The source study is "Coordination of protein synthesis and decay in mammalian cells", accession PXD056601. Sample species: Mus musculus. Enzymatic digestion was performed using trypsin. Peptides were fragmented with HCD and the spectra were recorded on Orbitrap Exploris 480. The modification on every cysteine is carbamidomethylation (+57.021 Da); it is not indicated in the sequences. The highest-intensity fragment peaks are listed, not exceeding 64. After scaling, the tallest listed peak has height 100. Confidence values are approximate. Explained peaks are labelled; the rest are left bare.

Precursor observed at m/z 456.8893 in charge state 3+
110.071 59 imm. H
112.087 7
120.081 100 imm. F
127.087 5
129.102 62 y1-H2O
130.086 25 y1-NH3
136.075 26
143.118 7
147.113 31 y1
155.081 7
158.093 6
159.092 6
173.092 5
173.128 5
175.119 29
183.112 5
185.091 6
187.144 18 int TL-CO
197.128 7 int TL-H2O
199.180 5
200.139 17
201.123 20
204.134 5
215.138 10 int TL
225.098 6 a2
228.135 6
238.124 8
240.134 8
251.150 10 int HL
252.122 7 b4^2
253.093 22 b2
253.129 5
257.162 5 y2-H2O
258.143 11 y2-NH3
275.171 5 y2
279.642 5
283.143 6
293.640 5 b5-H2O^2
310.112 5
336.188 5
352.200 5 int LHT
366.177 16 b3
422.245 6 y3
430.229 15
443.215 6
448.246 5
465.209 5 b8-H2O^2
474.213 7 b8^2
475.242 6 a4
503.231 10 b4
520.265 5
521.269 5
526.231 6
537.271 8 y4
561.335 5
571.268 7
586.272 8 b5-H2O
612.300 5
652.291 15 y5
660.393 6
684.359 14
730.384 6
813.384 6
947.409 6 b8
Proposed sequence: DHLHTLN(deam)DFQK
Reliability: 0.99
Not ruled out: none in contention
Modifications: deamidation on N7 | Elemental formula: C60H89N17O20 | Matched intensity: 61% | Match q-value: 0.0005 | Observed mass: 1367.646 Da | Stretches of unproven order: D1-H2, T5-L6